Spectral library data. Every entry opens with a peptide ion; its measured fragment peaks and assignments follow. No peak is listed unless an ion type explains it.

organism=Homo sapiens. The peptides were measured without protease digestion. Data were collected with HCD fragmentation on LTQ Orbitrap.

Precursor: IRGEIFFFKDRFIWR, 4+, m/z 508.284
112.087	1% [R-NH3 immonium]
120.080	100% [F immonium]
158.092	1% [y1-NH3+]
159.091	3% [W immonium]
175.118	9% [y1+]
228.631	1% [b4++]
253.165	3% [b2-NH3+]
267.148	7% [int(FF-CO)]
270.192	2% [b2+]
276.169	1% [b5-H2O++]
295.143	2% [int(FF)]
344.170	2% [y2-NH3+]
361.197	3% [y2+]
389.228	13% [y5++]
389.884	3% [y8+++]
428.261	8% [a4+]
438.907	6% [y9+++]
446.742	8% [y6++]
456.255	49% [b4+]
474.282	2% [y3+]
487.930	2% [y10+++]
488.264	3% [y10+++ iso1]
502.277	5% [y7-NH3++]
510.789	27% [y7++]
541.345	12% [a5+]
551.332	1% [b5-H2O+]
569.339	49% [b5+]
575.811	7% [y8-NH3++]
584.323	70% [y8++]
621.350	4% [y4+]
639.679	1% [y14+++]
649.345	7% [y9-NH3++]
657.858	74% [y9++]
688.412	11% [a6+]
716.408	28% [b6+]
722.880	2% [y10-NH3++]
731.392	25% [y10++]
760.424	1% [y5-NH3+]
777.450	1% [y5+]
787.937	1% [y11++]
835.482	4% [a7+]
863.475	6% [b7+]
875.450	4% [y6-NH3+]
993.525	1% [b8-NH3+]
1003.544	2% [y7-NH3+]
1010.545	1% [b8+]
1011.544	1% [b8+ iso1]
Chance of being right: 0.99

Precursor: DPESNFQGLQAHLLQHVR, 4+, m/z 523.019
110.071	18% [H immonium]
120.080	100% [F immonium]
143.117	11% [int(GL-CO)]
171.112	4% [int(GL)]
175.118	16% [y1+]
185.091	29% [a2+]
195.076	5% [b2-H2O+]
199.107	5% [int(PE-CO)]
202.082	7% [int(SN)]
209.103	8% [int(AH)]
213.086	19% [b2+]
223.154	3% [int(HL-CO)]
227.102	9% [int(PE)]
242.149	4% [int(LQ)]
251.149	5% [int(HL)]
274.186	9% [y2+]
276.132	5% [int(FQ)]
299.170	12% [int(QGL)]
314.135	5% [a3+]
322.186	4% [int(AHL)]
324.117	7% [b3-H2O+]
337.161	4% [int(QAH)]
342.128	21% [b3+]
349.148	4% [int(SNF)]
411.149	8% [b4-H2O+]
411.245	21% [y3+]
428.176	7% [int(PESN)]
429.158	9% [b4+]
451.768	27% [y7++]
487.287	18% [y8++]
525.192	25% [b5-H2O+]
539.304	28% [y4+]
542.805	29% [y9-NH3++]
543.203	33% [b5+]
551.316	16% [y9++]
607.859	10% [y10++]
627.857	8% [y11-NH3++]
636.369	75% [y11++]
652.387	51% [y5+]
662.277	4% [a6+]
673.247	3% [b6-NH3+]
690.271	23% [b6+]
691.885	43% [y12-NH3++]
700.397	9% [y12++]
765.472	47% [y6+]
773.930	5% [y13++]
858.324	4% [b8-NH3+]
875.352	6% [b8+]
902.529	33% [y7+]
973.567	20% [y8+]
1101.619	5% [y9+]
Chance of being right: 0.90
Competing matches: PDESNFQGLQAHLLQHVR | 0.05

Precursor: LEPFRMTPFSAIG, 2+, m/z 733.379
120.080	59% [F immonium]
171.112	7% [y2-H2O+]
189.123	39% [y2+]
215.138	66% [a2+]
243.133	52% [b2+]
314.148	25% [int(PFS-H2O)]
332.159	13% [int(PFS)]
401.226	6% [int(PFR)]
403.197	11% [int(PFSA)]
591.310	6% [y6+]
594.796	8% [b10-H2O++]
630.309	11% [b11-H2O++]
633.315	20% [int(PFRMT)]
643.354	8% [b5+]
774.394	9% [b6+]
847.444	16% [a7+]
875.441	33% [b7+]
1091.563	17% [a9+]
1119.560	16% [b9+]
1120.568	21% [b9+ iso1]
1178.594	14% [a10+]
1188.579	22% [b10-H2O+]
1206.587	27% [b10+]
1223.620	56% [y11+]
1249.633	87% [a11+]
1277.631	100% [b11+]
Chance of being right: 0.99

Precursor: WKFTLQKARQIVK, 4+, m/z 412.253
120.080	62% [F immonium]
129.102	100% [y1-H2O+]
130.086	35% [y1-NH3+]
147.112	39% [y1+]
159.091	95% [W immonium]
246.180	13% [y2+]
298.154	21% [b2-NH3+]
357.734	7% [y6++]
421.780	19% [y7++]
477.299	19% [y8-NH3++]
485.810	17% [y8++]
542.353	19% [y9++]
584.362	9% [y10-NH3++]
592.876	24% [y10++]
666.410	11% [y11++]
714.461	21% [y6+]
842.557	12% [y7+]
970.616	9% [y8+]
Chance of being right: 0.99

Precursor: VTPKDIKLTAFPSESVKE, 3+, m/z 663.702
120.080	100% [F immonium]
130.049	20% [y1-H2O+]
148.060	22% [y1+]
173.128	42% [a2+]
201.123	49% [b2+]
276.154	31% [y2+]
388.194	21% [y7++]
604.318	16% [y11++]
659.853	31% [y12-NH3++]
678.333	13% [y6+]
757.385	17% [y7-H2O+]
775.382	76% [y7+]
782.409	37% [y14++]
798.925	21% [b15-H2O++]
799.428	28% [b15-NH3++]
894.992	17% [y16++]
922.459	15% [y8+]
993.501	13% [y9+]
Chance of being right: 0.99